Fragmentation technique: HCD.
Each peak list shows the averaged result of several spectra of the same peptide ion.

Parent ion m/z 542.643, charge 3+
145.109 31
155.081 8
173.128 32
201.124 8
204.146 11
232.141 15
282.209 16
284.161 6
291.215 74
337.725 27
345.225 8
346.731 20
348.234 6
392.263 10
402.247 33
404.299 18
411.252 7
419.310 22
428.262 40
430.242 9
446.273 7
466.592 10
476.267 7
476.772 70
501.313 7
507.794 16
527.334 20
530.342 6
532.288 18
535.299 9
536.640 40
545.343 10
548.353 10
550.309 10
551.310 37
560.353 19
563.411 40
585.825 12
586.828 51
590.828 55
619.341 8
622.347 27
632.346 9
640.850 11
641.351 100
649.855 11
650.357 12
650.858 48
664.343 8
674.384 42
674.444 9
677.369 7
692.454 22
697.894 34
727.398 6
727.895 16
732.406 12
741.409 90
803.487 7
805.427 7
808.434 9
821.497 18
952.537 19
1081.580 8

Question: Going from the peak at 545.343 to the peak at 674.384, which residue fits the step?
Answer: The residue matching the gap of 129.041 is glutamate (E), residue mass 129.043.

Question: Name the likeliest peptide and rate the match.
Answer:
- [iTRAQ4plex]-SITVEMEEK[iTRAQ4plex]K[iTRAQ4plex] (confidence 0.99)

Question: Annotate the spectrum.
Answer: tag ion = 145.109 | internal TV-CO = 173.128 | internal TV = 201.124 | a1+ = 204.146 | b1+ = 232.141 | y2++ = 282.209 | y1+ = 291.215 | y3-H2O++ = 337.725 | b2+ = 345.225 | y3++ = 346.731 | y4-H2O++ = 402.247 | y4++ = 411.252 | b3-H2O+ = 428.262 | b3+ = 446.273 | y5++ = 476.772 | b4-H2O+ = 527.334 | y6-H2O++ = 532.288 | precursor-H2O+++ = 536.640 | b4+ = 545.343 | y2+ = 563.411 | y7++ = 590.828 | y8-H2O++ = 632.346 | y8++ = 641.351 | b5+ = 674.384 | y3-H2O+ = 674.444 | y3+ = 692.454 | y9++ = 697.894 | y4-H2O+ = 803.487 | b6+ = 805.427 | y4+ = 821.497 | y5+ = 952.537 | y6+ = 1081.580

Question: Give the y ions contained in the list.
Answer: y1, y2, y3, y4, y5, y6, y7, y8 and y9.

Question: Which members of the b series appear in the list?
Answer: b1, b2, b3, b4, b5 and b6.

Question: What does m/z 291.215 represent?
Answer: m/z 291.215: y1+, the last residue (K), charge 1+.